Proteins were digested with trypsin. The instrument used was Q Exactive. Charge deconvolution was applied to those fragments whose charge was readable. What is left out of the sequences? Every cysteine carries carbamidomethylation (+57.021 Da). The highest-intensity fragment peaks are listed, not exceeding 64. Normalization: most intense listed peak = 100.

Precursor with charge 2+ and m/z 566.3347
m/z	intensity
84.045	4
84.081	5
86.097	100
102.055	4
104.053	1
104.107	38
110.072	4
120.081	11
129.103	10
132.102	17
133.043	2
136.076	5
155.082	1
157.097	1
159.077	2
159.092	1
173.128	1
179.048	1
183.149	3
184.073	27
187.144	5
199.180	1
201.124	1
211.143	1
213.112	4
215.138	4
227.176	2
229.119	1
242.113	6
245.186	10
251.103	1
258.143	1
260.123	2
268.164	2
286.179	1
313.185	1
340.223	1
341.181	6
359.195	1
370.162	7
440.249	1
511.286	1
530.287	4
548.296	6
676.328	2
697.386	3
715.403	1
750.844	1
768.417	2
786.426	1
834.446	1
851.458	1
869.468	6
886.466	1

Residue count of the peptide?
12 residues in total.

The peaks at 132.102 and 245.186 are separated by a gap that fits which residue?
A residue mass of 113.084, that of leucine or isoleucine (L/I), matches the observed gap of 113.084.

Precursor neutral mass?
1130.655 Da, which is the difference m/z − 1.00728 multiplied by 2.

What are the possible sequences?
TGTVVGSLATLL - 0.99

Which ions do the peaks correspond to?
m/z 86.097: Imm-L/I
m/z 132.102: y1
m/z 245.186: y2
m/z 129.103: int. VG-CO
m/z 869.468: b10-H2O
m/z 341.181: b4-H2O
m/z 242.113: b3-H2O
m/z 187.144: int. TL-CO
m/z 215.138: int. TL
m/z 697.386: b8-H2O
m/z 260.123: b3
m/z 268.164: int. LAT-H2O
m/z 227.176: y2-H2O
m/z 159.077: b2
m/z 768.417: b9-H2O
m/z 173.128: int. TV-CO
m/z 440.249: b5-H2O
m/z 359.195: b4
m/z 715.403: b8
m/z 786.426: b9
m/z 201.124: int. TV
m/z 286.179: int. LAT
m/z 258.143: int. GTV
m/z 157.097: int. VG